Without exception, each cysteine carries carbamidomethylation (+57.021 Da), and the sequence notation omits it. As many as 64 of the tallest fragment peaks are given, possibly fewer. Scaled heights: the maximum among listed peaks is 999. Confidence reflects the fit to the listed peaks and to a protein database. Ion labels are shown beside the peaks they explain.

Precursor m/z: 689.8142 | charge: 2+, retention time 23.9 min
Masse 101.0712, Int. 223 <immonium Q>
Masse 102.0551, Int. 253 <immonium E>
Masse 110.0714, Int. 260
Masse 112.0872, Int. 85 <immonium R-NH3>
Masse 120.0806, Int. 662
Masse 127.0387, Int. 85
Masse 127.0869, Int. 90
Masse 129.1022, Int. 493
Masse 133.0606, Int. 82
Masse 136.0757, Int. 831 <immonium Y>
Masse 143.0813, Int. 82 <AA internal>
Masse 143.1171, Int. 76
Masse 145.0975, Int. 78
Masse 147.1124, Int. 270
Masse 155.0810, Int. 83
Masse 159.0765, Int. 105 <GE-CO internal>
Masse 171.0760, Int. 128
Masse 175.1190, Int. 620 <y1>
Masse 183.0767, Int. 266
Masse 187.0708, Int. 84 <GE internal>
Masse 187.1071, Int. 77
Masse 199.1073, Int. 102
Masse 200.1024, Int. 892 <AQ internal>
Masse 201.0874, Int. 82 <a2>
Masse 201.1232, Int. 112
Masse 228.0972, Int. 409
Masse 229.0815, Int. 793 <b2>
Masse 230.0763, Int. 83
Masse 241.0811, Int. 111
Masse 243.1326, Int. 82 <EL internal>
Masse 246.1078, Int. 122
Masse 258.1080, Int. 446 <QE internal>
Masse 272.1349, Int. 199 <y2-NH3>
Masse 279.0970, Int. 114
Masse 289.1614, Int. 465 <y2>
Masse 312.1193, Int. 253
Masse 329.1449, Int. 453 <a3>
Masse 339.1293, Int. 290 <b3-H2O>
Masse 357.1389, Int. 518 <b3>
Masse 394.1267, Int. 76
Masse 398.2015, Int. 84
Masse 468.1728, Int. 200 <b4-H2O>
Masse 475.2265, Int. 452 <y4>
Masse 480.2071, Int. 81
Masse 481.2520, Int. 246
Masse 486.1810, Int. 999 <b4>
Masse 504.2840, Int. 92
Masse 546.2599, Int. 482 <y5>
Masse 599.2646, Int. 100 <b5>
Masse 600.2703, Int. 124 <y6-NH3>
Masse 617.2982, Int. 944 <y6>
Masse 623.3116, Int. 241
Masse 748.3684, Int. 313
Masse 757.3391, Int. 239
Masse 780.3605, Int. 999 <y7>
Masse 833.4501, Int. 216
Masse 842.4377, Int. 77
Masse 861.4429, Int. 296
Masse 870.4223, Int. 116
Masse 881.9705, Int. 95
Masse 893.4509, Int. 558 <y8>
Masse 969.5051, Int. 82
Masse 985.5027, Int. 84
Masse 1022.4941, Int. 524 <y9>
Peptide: (+42.01)-DAQELYAAGENR
Est. probability: 0.99
Modifications: acetylation on the N-terminus | Molecular formula: C57H87N17O23 | Calculated mass: 1377.6161 Da | Matched intensity: 65% | Cleavages seen: 9 of 11 | Taxon: Homo sapiens | Neutral mass: 1377.614 Da

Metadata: The sample originates from Homo sapiens. Sample conditions: run type: fraction series; material: post-mortem brain tissue; clinical group: dementia; fraction: ERLIC fraction 14. Digestion was done with trypsin. Note that fragmentation was by HCD.